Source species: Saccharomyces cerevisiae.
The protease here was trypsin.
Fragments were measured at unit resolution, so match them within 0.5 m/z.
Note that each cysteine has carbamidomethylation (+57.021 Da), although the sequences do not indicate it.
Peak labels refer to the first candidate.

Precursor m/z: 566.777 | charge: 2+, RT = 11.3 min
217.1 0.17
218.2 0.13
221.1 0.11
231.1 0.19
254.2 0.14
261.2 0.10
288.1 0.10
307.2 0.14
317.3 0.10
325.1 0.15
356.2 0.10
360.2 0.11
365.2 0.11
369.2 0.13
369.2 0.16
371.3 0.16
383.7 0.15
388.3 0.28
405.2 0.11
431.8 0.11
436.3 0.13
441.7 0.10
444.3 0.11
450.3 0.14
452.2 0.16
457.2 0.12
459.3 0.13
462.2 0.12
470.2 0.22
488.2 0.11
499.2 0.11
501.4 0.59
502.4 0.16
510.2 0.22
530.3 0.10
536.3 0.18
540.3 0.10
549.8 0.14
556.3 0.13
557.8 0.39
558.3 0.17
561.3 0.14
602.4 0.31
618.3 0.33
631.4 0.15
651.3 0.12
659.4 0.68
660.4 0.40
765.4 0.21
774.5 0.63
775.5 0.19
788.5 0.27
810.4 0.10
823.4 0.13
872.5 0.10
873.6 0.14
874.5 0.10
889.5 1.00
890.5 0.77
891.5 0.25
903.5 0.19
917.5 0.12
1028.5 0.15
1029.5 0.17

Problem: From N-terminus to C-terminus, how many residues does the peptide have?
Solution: 10 amino acid residues.

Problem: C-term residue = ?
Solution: K = lysine.

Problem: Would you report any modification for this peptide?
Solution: Modifications to report: none.

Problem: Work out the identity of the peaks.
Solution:
388.3  y3
501.4  y4
602.4  y5
659.4  y6
774.5  y7
889.5  y8
371.3  y3-NH3
872.5  y8-NH3
457.2  b4-NH3
557.8  prec-H2O^2+
502.4  y4 M+1
775.5  y7 M+1

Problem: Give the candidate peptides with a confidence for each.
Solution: NEDDGTLQLK
Certainty: 99%